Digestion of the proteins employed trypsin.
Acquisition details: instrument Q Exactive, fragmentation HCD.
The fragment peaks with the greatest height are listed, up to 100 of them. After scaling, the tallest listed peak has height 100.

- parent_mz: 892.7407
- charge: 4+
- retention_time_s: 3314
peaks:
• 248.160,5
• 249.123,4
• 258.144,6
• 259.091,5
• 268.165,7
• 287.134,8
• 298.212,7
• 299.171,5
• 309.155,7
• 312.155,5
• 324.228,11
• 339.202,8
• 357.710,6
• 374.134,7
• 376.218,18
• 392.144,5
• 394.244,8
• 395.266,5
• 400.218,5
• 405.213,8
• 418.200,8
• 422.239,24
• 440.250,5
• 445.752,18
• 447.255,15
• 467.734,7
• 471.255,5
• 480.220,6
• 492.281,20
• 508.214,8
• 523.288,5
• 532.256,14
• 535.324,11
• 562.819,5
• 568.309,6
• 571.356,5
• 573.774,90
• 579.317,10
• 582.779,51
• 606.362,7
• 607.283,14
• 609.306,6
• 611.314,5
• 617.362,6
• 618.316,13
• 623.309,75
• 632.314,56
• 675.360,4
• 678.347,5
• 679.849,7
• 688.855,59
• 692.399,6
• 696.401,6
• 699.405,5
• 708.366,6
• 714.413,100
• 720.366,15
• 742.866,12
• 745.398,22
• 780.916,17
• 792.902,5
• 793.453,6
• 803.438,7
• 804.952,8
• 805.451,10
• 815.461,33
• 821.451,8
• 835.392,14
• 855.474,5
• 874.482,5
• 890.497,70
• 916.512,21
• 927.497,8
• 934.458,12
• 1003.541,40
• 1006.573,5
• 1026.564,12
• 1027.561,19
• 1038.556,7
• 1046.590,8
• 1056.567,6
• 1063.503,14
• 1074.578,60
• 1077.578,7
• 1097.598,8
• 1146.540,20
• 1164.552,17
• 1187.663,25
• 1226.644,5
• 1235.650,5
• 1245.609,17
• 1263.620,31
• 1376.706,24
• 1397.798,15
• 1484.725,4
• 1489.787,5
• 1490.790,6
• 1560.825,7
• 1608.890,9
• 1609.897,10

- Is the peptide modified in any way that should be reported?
  None.

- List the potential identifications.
  #1 PGSEHVIDVETVIIAIGQTPNPLIASTTPGLATQK, 0.98

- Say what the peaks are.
  y2-NH3 258.144
int PGL 268.165
int GQT 287.134
int IIA 298.212
int IGQ 299.171
int PNP 309.155
int PLI 324.228
int PGLA 339.202
y7++ 357.710
y3 376.218
int PLIA 395.266
int IGQT 400.218
b8++ 418.200
int PNPL 422.239
int PGLAT 440.250
y4 447.255
b9++ 467.734
a5 480.220
b5 508.214
b10++ 532.256
int PNPLI 535.324
int PGLATQ 568.309
b11-H2O++ 573.774
b11++ 582.779
int PNPLIA 606.362
b6 607.283
y6 617.362
b12-H2O++ 623.309
b12++ 632.314
b13-H2O++ 679.849
b13++ 688.855
y7-H2O 696.401
y14++ 699.405
y7 714.413
b7 720.366
b14++ 745.398
b15++ 780.916
y16++ 804.952
y16++ isotope 805.451
y8 815.461
b8 835.392
y17++ 855.474
y9 916.512
b9 934.458
y10 1003.541
y11-H2O 1056.567
b10 1063.503
y11 1074.578
b11-H2O 1146.540
b11 1164.552
y12 1187.663
b12-H2O 1245.609
b12 1263.620
b13 1376.706
y14 1397.798
b14 1489.787
b14 isotope 1490.790
b15 1560.825
y16 1608.890
y16 isotope 1609.897

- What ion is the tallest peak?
  The ion y7 gives the peak at m/z 714.413; it corresponds to the last 7 residues (PGLATQK), charge 1+.

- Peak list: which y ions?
  y3, y4, y6, y7, y8, y9, y10, y11, y12, y14, y16 and y17.

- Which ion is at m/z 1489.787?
  m/z 1489.787 is labelled b14, which refers to the first 14 residues (PGSEHVIDVETVII), charge 1+.

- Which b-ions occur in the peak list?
  b5, b6, b7, b8, b9, b10, b11, b12, b13, b14 and b15.